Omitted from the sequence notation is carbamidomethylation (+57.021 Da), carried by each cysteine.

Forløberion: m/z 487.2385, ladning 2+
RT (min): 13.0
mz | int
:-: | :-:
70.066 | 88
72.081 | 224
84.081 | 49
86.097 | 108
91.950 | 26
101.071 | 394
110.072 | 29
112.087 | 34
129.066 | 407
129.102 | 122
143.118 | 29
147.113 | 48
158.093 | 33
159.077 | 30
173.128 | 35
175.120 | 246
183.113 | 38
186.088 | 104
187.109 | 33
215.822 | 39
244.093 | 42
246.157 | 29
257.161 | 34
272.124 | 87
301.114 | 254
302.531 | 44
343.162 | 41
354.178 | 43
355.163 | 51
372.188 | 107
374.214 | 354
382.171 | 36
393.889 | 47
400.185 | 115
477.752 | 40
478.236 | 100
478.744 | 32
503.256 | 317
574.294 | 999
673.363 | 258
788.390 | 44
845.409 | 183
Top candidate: GAGDVAEGAAR [99%]
Modified residues: none | Mass error: -0.0 ppm | Matched intensity: 82% | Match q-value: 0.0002 | Protein's organism: Frankia alni | Observed mass: 972.462 Da | Order not shown by the fragments: G1-A2, G8-A9
Marked peaks:
m/z 72.081: imm(V)
m/z 101.071: a2
m/z 112.087: imm(R-NH3)
m/z 129.066: b2
m/z 158.093: a3
m/z 175.120: y1
m/z 186.088: b3
m/z 244.093: AGD internal
m/z 246.157: y2
m/z 272.124: GDV internal
m/z 301.114: b4
m/z 343.162: AGDV internal
m/z 372.188: a5
m/z 374.214: y4
m/z 382.171: b5-H2O
m/z 400.185: b5
m/z 478.236: precursor-H2O²⁺
m/z 503.256: y5
m/z 574.294: y6
m/z 673.363: y7
m/z 788.390: y8
m/z 845.409: y9

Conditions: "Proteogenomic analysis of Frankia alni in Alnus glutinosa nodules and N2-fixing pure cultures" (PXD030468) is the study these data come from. This sample is of Frankia alni origin. Conditions of this sample: strain: ACN14a. Digestion protease: trypsin. Source instrument: Q Exactive HF.